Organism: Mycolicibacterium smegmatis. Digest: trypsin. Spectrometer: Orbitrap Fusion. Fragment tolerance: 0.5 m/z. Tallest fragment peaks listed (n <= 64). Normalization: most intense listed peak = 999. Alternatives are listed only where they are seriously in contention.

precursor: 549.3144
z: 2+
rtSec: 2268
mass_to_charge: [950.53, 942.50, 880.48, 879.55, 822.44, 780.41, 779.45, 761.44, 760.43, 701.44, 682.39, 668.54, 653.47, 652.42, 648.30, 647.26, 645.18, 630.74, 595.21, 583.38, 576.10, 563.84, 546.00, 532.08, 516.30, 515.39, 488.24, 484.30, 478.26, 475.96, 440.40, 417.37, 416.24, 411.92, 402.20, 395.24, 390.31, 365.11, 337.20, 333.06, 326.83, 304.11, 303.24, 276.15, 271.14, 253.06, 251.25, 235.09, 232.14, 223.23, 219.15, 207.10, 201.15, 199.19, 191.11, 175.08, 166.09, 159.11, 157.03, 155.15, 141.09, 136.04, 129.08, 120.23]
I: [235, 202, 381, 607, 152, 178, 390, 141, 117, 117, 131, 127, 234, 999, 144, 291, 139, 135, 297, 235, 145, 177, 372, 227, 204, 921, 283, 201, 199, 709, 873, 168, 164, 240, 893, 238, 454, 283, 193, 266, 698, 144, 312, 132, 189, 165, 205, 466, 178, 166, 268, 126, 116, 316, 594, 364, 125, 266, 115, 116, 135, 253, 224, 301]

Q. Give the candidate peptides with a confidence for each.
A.
#1 FAGGLHIVAGR (0.99)

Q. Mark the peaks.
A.
175.08 → y1
191.11 → a2
201.15 → b2-H2O
219.15 → b2
232.14 → y2
276.15 → b3
303.24 → y3
326.83 → y6(2+)
333.06 → b4
402.20 → y4
411.92 → y8(2+)
440.40 → y9(2+)
475.96 → y10(2+)
515.39 → y5
516.30 → y5+i
583.38 → b6
652.42 → y6
653.47 → y6+i
822.44 → y8
879.55 → y9
880.48 → y9+i
950.53 → y10

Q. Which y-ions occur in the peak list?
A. y1, y2, y3, y4, y5, y6, y8, y9 and y10.